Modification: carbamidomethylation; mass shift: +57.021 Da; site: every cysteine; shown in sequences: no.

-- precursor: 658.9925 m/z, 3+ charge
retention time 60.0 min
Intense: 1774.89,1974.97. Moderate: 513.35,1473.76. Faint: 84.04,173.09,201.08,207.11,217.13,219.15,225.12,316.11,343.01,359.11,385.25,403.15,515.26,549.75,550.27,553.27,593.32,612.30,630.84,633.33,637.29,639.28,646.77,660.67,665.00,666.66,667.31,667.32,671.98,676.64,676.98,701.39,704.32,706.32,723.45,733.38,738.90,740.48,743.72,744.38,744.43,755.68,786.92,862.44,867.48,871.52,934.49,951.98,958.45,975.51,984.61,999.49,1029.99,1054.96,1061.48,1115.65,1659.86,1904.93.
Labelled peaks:
| m/z | ion |
|---|---|
| 513.35 | y4 |
| 740.48 | y6 |
| 871.52 | y7 |
| 984.61 | y8 |
| 1115.65 | y9 |
| 1473.76 | y12 |
| 786.92 | y13++ |
| 1659.86 | y14 |
| 1774.89 | y15 |
| 201.08 | b2 |
| 316.11 | b3 |
| 403.15 | b4 |
| 723.45 | y6-NH3 |
| 173.09 | a2 |
| 1974.97 | parent |
Best match: AEDSVNDEMLMNIPLRK, probability 99%
Modifications: none
Monoisotopic mass: 1973.9550 Da
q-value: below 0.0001
Measured neutral mass: 1973.956 Da

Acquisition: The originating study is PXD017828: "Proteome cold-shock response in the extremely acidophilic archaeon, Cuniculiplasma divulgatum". Sample from Cuniculiplasma divulgatum. Sample conditions: strain: S5 (JCM 30642T); material: cells; medium: modified DSMZ medium 88. For digestion, trypsin was used.